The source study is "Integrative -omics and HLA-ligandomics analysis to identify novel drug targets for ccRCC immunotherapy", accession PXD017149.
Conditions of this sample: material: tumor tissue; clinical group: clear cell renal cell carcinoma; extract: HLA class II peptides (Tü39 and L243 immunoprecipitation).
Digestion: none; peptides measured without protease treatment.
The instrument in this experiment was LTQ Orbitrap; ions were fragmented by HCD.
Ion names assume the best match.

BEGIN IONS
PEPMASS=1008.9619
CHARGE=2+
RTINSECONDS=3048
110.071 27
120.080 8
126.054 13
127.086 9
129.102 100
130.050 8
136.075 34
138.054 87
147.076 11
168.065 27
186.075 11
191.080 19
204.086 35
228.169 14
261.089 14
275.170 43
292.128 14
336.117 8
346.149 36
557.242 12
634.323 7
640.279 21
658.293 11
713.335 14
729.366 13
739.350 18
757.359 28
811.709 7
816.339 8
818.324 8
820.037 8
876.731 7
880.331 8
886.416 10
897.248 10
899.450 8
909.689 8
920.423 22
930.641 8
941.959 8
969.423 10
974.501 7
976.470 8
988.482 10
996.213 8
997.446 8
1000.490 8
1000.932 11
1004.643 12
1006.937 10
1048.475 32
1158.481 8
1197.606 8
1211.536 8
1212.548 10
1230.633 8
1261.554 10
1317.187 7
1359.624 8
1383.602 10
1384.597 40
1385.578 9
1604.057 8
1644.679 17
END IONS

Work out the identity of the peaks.
y1: 147.076
y2: 275.170
y5: 634.323
y8: 969.423
y11: 1359.624
b3: 346.149
b5: 557.242
b6: 658.293
b7: 757.359
b8: 920.423
b9: 1048.475
b10: 1211.536
b12: 1383.602
y1-NH3: 130.050
b2-H2O: 191.080
b6-H2O: 640.279
b7-H2O: 739.350
a7: 729.366
internal YGD: 336.117
immonium H: 110.071
immonium Y: 136.075
b10 iso1: 1212.548

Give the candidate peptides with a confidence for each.
- [Gln->pyro-Glu]-QPHPNTVYQYGDMEVKQ: 99%

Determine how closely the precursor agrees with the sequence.
The error is +2.2 ppm, given a calculated m/z of 1008.9596.